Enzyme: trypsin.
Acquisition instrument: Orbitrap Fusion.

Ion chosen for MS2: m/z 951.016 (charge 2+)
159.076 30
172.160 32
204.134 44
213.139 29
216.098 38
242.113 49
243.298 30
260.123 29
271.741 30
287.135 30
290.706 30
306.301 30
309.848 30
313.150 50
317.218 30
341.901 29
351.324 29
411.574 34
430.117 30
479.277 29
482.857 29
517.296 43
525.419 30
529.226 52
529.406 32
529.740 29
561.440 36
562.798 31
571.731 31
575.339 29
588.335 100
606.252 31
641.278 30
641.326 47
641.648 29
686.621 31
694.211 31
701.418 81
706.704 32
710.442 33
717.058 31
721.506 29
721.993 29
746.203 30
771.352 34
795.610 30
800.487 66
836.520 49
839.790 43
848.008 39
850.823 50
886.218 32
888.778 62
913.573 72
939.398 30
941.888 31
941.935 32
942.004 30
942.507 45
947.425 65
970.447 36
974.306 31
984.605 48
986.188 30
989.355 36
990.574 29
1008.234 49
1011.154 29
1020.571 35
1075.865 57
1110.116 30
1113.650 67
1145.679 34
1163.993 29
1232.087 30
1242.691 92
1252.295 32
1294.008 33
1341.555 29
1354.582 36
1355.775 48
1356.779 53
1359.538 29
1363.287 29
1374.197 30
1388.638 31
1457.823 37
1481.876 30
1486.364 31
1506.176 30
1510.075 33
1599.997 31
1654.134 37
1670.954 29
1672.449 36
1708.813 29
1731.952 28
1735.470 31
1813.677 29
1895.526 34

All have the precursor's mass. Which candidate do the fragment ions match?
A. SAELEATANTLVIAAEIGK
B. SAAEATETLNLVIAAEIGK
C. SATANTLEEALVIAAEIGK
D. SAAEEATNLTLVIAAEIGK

Candidate C.

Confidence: near certain
What each peak is:
159.076: b2
204.134: y2
242.113: b3-H2O
260.123: b3
287.135: int. TAN
313.150: b4-H2O
317.218: y3
517.296: y5
529.226: b6-NH3
588.335: y6
641.326: b7-H2O
701.418: y7
771.352: b8-NH3
800.487: y8
913.573: y9
942.004: p-H2O²⁺
942.507: p-NH3²⁺
970.447: b10-H2O
984.605: y10
1113.650: y11
1242.691: y12
1355.775: y13
1356.779: y13 M+1